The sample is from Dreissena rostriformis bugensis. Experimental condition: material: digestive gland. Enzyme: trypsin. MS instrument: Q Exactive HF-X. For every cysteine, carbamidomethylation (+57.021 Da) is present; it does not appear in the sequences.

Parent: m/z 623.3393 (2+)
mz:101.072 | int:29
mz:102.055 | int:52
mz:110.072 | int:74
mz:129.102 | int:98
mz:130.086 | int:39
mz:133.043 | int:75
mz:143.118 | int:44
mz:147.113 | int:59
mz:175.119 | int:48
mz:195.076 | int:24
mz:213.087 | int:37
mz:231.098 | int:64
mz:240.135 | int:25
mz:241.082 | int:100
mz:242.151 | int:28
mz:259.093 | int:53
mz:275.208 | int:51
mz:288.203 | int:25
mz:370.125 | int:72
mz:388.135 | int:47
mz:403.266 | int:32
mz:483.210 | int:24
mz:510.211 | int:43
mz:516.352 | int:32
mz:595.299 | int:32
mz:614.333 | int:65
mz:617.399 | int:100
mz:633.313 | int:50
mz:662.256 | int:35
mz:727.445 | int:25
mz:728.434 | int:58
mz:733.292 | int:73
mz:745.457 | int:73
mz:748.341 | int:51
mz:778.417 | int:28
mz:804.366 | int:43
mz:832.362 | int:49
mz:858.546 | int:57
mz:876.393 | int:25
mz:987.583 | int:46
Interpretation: EEELQTLQKK [99%]
Mods: none; Elemental formula: C53H92N14O20; Explained intensity: 61%; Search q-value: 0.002; Measured neutral mass: 1244.664 Da; Residues the ladder does not order: none
Fragment assignments: 241.08 [b2-H2O], 617.40 [y5], 129.10 [y1-H2O], 745.46 [y6], 370.13 [b3-H2O], 614.33 [precursor-H2O(2+)], 231.10 [a2], 147.11 [y1], 728.43 [y6-NH3], 858.55 [y7], 259.09 [b2], 102.06 [a1], 275.21 [y2], 388.14 [b3], 987.58 [y8], 130.09 [y1-NH3], 516.35 [y4], 403.27 [y3], 101.07 [Imm-Q], 242.15 [int. LQ], 727.45 [y6-H2O], 483.21 [b4-H2O]